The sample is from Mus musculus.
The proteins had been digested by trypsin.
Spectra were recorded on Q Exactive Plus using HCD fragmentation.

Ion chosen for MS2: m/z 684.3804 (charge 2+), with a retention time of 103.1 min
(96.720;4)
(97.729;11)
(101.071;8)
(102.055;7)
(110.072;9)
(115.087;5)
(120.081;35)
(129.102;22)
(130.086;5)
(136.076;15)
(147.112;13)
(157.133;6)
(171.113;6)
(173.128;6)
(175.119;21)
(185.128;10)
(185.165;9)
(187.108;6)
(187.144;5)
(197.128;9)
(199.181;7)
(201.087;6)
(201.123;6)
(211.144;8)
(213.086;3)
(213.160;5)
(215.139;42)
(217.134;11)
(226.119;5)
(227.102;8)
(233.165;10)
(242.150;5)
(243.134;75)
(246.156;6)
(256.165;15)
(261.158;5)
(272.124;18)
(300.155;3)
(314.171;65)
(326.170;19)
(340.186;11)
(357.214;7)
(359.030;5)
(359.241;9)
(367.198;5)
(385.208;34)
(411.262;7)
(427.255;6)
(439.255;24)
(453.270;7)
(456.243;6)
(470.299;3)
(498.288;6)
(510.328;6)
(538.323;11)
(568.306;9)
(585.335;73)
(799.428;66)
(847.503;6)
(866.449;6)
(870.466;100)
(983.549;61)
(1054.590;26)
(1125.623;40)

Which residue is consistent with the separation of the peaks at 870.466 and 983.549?
It works out to 113.083, which fits leucine or isoleucine (L/I) (residue mass 113.084).

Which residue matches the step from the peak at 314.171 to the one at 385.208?
A gap of 71.037 fits alanine (A), residue mass 71.037.

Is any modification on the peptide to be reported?
No.

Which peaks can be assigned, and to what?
[(175.119, "y_1"), (246.156, "y_2"), (359.241, "y_3"), (585.335, "y_5"), (799.428, "y_7"), (870.466, "y_8"), (983.549, "y_9"), (1054.590, "y_10"), (1125.623, "y_11"), (243.134, "b_2"), (314.171, "b_3"), (385.208, "b_4"), (498.288, "b_5"), (568.306, "y_5-NH3"), (367.198, "b_4-H2O"), (215.139, "a_2"), (357.214, "a_4"), (470.299, "a_5"), (157.133, "AL-CO internal"), (185.128, "AL internal"), (197.128, "VP internal"), (201.087, "EA internal"), (227.102, "PE internal"), (256.165, "AAL internal"), (272.124, "EAA internal"), (300.155, "LAD internal"), (326.170, "VPE internal"), (340.186, "PEL internal"), (439.255, "VPEL internal"), (102.055, "immonium E")]

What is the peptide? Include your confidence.
LEAALADVPELAR [confident]

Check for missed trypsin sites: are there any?
None were missed.

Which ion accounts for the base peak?
m/z 870.466 is assigned as y_8, that is, the last 8 residues (ADVPELAR), charge 1+.

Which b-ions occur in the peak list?
b2, b3, b4 and b5.

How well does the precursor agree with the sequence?
theoretical_mz=684.3801; error=+0.5 ppm.